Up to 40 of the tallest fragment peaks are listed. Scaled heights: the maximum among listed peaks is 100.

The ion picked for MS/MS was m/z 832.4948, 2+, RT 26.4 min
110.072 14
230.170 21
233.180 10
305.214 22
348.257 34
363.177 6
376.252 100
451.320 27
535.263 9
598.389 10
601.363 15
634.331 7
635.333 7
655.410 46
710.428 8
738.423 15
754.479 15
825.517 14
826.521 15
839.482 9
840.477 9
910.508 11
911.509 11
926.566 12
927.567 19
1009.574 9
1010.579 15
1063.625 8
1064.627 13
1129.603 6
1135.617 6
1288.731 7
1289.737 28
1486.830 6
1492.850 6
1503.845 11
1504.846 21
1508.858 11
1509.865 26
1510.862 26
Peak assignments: y1 +K[+304.2071] = 451.320, y2 +F = 598.389, y3 +G = 655.410, y4 +V = 754.479, y5 +A = 825.517, y6 +T = 926.566, y7 +H = 1063.625, y9 +PQ = 1288.731, b1 +[+304.2071]-A = 376.252, b3 +PQ = 601.363, b4 +H = 738.423, b6 +TA = 910.508, b7 +V = 1009.574, a1 = 348.257, a4 = 710.428, internal PQH = 363.177, internal PQHTA = 535.263, internal PQHTAV = 634.331, H immonium = 110.072, intact tag = 305.214, y5 isotope = 826.521, b6 isotope = 911.509
Ranking:
#1 [+304.2071]-APQHTAVGFK[+304.2071]: firm, 99%
Mods: a TMTpro tag on the N-terminus and a TMTpro tag on K10
Molecular formula: C64[13C]14H124N16[15N]4O19
Calculated mass: 1662.9703 Da
Mass error: +2.9 ppm
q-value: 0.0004
From protein: 26S proteasome non-ATPase regulatory subunit 3 (PSMD3, O43242)
Order not fixed by the main ion series: P2-Q3

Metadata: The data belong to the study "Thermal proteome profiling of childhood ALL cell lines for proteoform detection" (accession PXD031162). organism=Homo sapiens. Sample conditions: material: cells; health: childhood B cell precursor acute lymphoblastic leukemia; extract: soluble protein after heat treatment; fraction: 56. The digesting enzyme was trypsin. Data were collected with HCD fragmentation on Q Exactive HF.